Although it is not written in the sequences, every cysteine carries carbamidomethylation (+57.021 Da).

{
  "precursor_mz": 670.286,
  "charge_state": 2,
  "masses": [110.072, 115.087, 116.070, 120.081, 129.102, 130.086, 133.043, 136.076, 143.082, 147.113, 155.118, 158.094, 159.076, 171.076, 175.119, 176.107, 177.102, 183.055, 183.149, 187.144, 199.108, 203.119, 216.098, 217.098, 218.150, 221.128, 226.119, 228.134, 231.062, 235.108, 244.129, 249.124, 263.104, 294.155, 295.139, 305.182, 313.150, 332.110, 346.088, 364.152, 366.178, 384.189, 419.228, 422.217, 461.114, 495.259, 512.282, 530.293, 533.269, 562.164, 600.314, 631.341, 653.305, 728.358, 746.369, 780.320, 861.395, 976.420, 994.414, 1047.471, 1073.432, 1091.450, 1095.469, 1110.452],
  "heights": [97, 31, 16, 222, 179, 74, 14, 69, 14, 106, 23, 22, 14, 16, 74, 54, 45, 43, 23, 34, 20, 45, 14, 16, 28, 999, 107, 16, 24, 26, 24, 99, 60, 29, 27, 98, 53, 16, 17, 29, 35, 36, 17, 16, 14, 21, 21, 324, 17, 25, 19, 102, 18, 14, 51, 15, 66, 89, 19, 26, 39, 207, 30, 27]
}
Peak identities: 147.113 = y1 | 218.150 = y2 | 305.182 = y3 | 530.293 = y5 | 631.341 = y6 | 746.369 = y7 | 861.395 = y8 | 976.420 = y9 | 1091.450 = y10 | 249.124 = b2 | 364.152 = b3 | 129.102 = y1-H2O | 130.086 = y1-NH3 | 512.282 = y5-H2O | 728.358 = y7-H2O | 1073.432 = y10-H2O | 221.128 = a2 | 159.076 = int SA | 199.108 = int TP | 216.098 = int QS | 226.119 = int PQ | 231.062 = int DD | 235.108 = int FD-CO | 263.104 = int FD | 295.139 = int PQS-H2O | 313.150 = int PQS | 332.110 = int DDT | 346.088 = int DDD | 384.189 = int PQSA | 461.114 = int DDDD | 120.081 = F immonium
First choice: TFDDDDTPQSAK (99%)
Formula: C55H82N14O25; Theoretical neutral mass: 1338.5576 Da; Explained intensity: 76%; Bond coverage: 9 of 11; Order taken from the database: T1-F2, P8-Q9

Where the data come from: The study's record names Spodoptera frugiperda and Trichoplusia ni. Recorded for this sample: strain: Sf21; material: cells; extract: tryptic peptides, high pH reversed-phase prefractionated; method: MaxQuant Andromeda peak list, HCD FTMS. enzyme=trypsin. Fragment peaks have been charge-reduced to 1+ wherever their charge could be determined.